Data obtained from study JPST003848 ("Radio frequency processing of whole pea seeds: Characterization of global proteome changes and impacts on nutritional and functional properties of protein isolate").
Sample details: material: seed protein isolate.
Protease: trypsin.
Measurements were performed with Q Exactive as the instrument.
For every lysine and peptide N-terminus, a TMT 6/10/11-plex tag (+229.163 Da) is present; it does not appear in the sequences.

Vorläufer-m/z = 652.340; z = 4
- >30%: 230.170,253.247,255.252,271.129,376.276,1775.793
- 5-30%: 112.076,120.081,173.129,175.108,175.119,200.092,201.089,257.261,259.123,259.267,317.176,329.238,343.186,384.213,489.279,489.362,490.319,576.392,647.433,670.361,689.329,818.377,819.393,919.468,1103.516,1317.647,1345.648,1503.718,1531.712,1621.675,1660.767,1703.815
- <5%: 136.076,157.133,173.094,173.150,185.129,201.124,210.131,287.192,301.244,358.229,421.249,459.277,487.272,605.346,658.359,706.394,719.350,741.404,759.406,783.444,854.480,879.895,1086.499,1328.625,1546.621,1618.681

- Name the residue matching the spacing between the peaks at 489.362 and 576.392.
  Difference 87.030, in line with serine (S) (residue mass 87.032).

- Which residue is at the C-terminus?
  K = lysine.

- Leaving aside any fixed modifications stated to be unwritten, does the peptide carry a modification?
  None to report.

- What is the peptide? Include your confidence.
  QESDEERLEWEDLAASLK (confident)

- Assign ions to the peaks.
  376.276 is y1; 489.362 is y2; 576.392 is y3; 647.433 is y4; 358.229 is b1; 487.272 is b2; 689.329 is b4; 818.377 is b5; 1103.516 is b7; 1345.648 is b9; 1531.712 is b10; 1660.767 is b11; 1775.793 is b12; 1086.499 is b7-17; 1328.625 is b9-17; 879.895 is b12-17^2+; 459.277 is a2; 1317.647 is a9; 230.170 is tag ion

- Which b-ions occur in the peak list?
  b1, b2, b4, b5, b7, b9, b10, b11 and b12.

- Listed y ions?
  y1, y2, y3 and y4.

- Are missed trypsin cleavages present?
  Total missed: 1 (after R7).